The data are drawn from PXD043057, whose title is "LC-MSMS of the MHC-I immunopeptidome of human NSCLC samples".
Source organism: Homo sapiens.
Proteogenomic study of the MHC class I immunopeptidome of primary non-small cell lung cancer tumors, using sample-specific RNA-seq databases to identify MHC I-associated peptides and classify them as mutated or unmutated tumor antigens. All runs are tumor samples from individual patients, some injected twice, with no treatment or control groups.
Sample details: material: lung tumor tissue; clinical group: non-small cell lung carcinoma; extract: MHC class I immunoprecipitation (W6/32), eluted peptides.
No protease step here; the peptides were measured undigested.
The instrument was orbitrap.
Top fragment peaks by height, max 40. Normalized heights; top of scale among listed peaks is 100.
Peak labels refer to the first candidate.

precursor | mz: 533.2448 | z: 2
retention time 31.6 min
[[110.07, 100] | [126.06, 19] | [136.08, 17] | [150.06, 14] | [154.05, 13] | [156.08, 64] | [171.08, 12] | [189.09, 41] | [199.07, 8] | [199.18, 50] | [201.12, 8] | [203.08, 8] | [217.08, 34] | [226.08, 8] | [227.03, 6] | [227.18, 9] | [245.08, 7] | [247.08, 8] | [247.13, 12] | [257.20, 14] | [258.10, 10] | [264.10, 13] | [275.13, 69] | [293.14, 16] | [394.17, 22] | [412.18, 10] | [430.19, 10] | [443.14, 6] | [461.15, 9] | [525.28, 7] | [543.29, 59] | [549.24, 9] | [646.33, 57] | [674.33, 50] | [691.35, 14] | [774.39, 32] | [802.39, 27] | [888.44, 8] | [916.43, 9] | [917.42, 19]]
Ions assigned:
- y1 +M, 150.06
- y2 +N, 264.10
- b5, 543.29
- b6 +M, 674.33
- b7 +Q, 802.39
- b8 +N, 916.43
- y2-17, 247.08
- b5-18, 525.28
- a6, 646.33
- a7, 774.39
- a8, 888.44
ID: RLESGMQNM
Reliability: almost certain
Chemical formula: C41H72N14O15S2; Theoretical neutral mass: 1064.4743 Da; Precursor mass error: +0.7 ppm; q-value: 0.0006; Protein match: Keratin, type II cytoskeletal 8 (KRT8, P05787); Position in protein: 401-409; Species: Homo sapiens; Order not shown by the fragments: R1-G5